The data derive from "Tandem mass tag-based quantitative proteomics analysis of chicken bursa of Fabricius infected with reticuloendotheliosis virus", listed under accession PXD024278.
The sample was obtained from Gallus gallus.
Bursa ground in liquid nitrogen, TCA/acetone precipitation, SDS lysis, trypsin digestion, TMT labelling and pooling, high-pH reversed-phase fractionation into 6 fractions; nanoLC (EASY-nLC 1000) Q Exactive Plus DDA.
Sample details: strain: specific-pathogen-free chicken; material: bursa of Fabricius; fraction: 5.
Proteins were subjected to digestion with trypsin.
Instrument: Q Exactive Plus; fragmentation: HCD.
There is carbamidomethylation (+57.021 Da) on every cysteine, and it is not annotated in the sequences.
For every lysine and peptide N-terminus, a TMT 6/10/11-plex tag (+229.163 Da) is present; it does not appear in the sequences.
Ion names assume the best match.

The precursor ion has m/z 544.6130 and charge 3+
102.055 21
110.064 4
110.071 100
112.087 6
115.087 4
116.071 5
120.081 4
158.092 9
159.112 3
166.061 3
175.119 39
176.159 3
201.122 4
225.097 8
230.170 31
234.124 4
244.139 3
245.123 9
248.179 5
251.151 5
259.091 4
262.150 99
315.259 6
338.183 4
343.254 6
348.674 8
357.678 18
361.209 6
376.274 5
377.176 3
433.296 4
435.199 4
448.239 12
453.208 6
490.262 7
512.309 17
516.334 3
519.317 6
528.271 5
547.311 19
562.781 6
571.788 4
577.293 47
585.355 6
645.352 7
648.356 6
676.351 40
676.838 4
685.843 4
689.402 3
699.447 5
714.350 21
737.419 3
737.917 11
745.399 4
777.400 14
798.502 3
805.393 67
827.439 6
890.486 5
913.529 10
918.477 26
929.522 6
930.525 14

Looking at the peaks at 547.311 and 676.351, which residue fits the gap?
The distance between the peaks is 129.040, which fits the residue mass of glutamate (E), 129.043.

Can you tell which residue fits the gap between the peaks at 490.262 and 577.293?
The peaks are 87.031 apart, matching serine (S) with residue mass 87.032.

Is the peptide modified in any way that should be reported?
No modification to report.

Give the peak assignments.
175.119 -> y1, 262.150 -> y2, 377.176 -> y3, 490.262 -> y4, 577.293 -> y5, 714.350 -> y6, 357.678 -> y6++, 827.439 -> y7, 361.209 -> b1, 448.239 -> b2, 547.311 -> b3, 676.351 -> b4, 805.393 -> b5, 918.477 -> b6, 528.271 -> b7++, 571.788 -> b8++, 685.843 -> b10++, 158.092 -> y1-NH3, 244.139 -> y2-H2O, 245.123 -> y2-NH3, 348.674 -> y6-H2O++, 562.781 -> b8-H2O++, 676.838 -> b10-H2O++, 519.317 -> a3, 648.356 -> a4, 777.400 -> a5, 890.486 -> a6, 201.122 -> internal SL, 225.097 -> internal HS, 251.151 -> internal LH, 259.091 -> internal EE, 338.183 -> internal LHS, 453.208 -> internal HSLD, 102.055 -> imm. E, 110.071 -> imm. H, 112.087 -> imm. R-NH3, 230.170 -> intact tag

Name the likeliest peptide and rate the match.
MSVEELHSLDSR
Est. probability: 0.99

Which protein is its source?
Ubiquitin carboxyl-terminal hydrolase CYLD (CYLD, A0A8V0ZJC8), residues 916 to 927.

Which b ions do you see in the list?
b1, b2, b3, b4, b5, b6, b7, b8 and b10.

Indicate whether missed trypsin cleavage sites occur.
There are none.

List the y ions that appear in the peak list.
y1, y2, y3, y4, y5, y6 and y7.